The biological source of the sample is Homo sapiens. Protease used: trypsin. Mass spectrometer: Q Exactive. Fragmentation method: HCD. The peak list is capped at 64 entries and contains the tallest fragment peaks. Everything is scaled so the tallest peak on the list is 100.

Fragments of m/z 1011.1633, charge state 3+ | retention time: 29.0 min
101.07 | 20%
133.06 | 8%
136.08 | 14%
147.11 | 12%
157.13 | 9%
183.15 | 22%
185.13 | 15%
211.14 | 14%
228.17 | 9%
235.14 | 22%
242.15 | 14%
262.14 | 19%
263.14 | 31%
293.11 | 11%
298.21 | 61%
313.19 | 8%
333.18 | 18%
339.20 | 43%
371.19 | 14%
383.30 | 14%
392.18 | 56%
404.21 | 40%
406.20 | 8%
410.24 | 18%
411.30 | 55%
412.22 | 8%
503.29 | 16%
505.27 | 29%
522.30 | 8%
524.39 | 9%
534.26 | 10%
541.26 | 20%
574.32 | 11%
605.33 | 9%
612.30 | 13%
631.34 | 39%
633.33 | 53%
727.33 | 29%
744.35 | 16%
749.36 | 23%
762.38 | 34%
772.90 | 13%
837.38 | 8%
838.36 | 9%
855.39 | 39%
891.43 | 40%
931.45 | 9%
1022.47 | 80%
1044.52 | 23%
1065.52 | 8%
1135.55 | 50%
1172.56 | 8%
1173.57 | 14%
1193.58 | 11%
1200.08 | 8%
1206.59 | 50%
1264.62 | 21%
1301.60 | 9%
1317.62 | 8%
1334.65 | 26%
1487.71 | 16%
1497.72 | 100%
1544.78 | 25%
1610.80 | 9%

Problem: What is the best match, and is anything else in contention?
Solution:
1. VYELQPSNLEADQPLQAIMEMGAVAADK [secure, 99%]

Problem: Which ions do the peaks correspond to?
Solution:
101.07	Q immonium
136.08	Y immonium
147.11	y1
157.13	int. AI-CO
183.15	int. PL-CO
185.13	int. AI
211.14	int. PL
235.14	a2
242.15	int. LQ
262.14	y2
263.14	b2
293.11	int. YE
313.19	int. LQA
333.18	y3
339.20	int. LQP
371.19	int. ELQ
392.18	b3
404.21	y4
406.20	int. YEL
410.24	int. PLQA
412.22	int. PSNL
503.29	y5
505.27	b4
534.26	int. YELQ
541.26	int. PSNLE
574.32	y6
605.33	a5
612.30	int. PSNLEA
631.34	y7
633.33	b5
762.38	y8
772.90	y15²⁺
891.43	y9
931.45	b8
1022.47	y10
1135.55	y11
1173.57	b10
1200.08	y23²⁺
1206.59	y12
1317.62	y13-NH3
1334.65	y13
1487.71	b13
1544.78	y15

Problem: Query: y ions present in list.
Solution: y1, y2, y3, y4, y5, y6, y7, y8, y9, y10, y11, y12, y13, y15 and y23.

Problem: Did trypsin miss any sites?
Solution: The peptide contains none.

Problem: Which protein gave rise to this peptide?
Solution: BAG family molecular chaperone regulator 3 (BAG3, O95817), residues 507 to 534.